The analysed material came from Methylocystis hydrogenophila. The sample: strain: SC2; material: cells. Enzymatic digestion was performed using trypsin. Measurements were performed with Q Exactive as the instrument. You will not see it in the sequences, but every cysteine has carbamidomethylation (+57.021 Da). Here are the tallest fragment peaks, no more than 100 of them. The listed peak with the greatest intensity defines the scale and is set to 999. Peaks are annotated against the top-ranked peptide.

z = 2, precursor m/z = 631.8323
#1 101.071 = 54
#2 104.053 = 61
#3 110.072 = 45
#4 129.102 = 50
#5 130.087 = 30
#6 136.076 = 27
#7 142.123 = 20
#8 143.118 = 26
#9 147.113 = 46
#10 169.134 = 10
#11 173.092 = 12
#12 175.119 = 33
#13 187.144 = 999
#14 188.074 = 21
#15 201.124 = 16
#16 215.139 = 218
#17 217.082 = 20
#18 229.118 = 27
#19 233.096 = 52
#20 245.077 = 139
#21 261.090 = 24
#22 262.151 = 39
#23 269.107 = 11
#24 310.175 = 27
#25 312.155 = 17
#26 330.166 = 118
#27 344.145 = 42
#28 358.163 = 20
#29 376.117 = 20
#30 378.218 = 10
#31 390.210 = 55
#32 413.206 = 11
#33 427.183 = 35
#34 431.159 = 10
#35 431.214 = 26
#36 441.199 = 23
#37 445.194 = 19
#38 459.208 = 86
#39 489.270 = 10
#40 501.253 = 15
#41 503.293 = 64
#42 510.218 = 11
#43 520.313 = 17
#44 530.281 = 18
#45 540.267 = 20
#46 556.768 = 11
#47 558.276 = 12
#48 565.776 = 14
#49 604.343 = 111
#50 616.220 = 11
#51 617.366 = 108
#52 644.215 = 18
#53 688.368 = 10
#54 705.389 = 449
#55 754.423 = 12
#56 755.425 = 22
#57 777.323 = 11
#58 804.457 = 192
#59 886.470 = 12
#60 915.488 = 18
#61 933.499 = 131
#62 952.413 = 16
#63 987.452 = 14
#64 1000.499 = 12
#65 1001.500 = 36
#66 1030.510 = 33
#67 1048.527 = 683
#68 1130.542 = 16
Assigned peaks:
y1+ +R 175.119
y2+ +S 262.151
y3+ +Q 390.210
y4+ +L 503.293
y5+ +T 604.343
y6+ +T 705.389
y7+ +V 804.457
y8+ +E 933.499
y9+ +D 1048.527
b2+ +TI 215.139
b3+ +D 330.166
b4+ +E 459.208
b5+ +V 558.276
y6-NH3+ 688.368
y8-H2O+ 915.488
y9-H2O+ 1030.510
b3-H2O+ 312.155
b4-H2O+ 441.199
b5-H2O+ 540.267
a2+ 187.144
a4+ 431.214
a5+ 530.281
VT internal 201.124
DE-CO internal 217.082
ID internal 229.118
DE internal 245.077
DEV internal 344.145
IDE internal 358.163
DEVT internal 445.194
Imm-Q 101.071
Proposed peptide: TIDEVTTLQSR (confidence 99%)
PTMs: none
Theoretical neutral mass: 1261.6514 Da
Precursor mass error: -1.1 ppm
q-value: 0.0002
Residues whose order the peaks leave open: T1-I2
Further peaks fit a co-eluting peptide: MEDMHPPLYK, charge 2, m/z 630.79; its peaks: y1+ 147.113, b2+ 261.090, y2+ 310.175, b3+ 376.117, y4+ 520.313, y5+ 617.366, b5+ 644.215, y6+ 754.423